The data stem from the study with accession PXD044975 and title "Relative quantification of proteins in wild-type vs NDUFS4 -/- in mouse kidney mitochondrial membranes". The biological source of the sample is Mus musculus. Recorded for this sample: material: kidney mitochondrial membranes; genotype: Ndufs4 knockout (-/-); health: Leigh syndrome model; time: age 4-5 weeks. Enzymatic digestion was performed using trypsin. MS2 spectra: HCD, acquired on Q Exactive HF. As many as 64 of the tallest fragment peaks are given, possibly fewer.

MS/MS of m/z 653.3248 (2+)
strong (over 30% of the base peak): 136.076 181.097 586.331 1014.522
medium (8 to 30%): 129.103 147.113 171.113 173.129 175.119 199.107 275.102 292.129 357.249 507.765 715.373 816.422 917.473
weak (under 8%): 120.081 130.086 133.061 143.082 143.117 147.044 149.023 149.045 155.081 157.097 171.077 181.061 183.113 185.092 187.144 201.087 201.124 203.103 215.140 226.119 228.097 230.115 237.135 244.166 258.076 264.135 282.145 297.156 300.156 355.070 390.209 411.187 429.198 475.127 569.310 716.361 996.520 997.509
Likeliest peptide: YQPTTEPVSQR [0.99]
Molecular formula: C56H88N16O20; Calculated monoisotopic mass: 1304.6361 Da; Matched intensity: 74%; Cleavages seen: 7 of 10; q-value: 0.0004; Source protein: CKLF-like MARVEL transmembrane domain-containing protein 4 (Cmtm4, Q8CJ61); Neutral mass: 1304.635 Da; Termini: one end was not made by the enzyme
Ion assignments: 136.076 (Imm-Y), 1014.522 (y9), 181.097 (PT-H2O internal), 586.331 (y5), 292.129 (b2), 816.422 (y7), 275.102 (b2-NH3), 507.765 (y9++), 171.113 (PT-CO internal), 175.119 (y1), 199.107 (PT internal), 917.473 (y8), 715.373 (y6), 282.145 (PTT-H2O internal), 429.198 (PTTE internal), 996.520 (y9-H2O), 569.310 (y5-NH3), 226.119 (QP internal), 264.135 (a2), 300.156 (PTT internal), 185.092 (TT-H2O internal), 390.209 (y3), 203.103 (TT internal)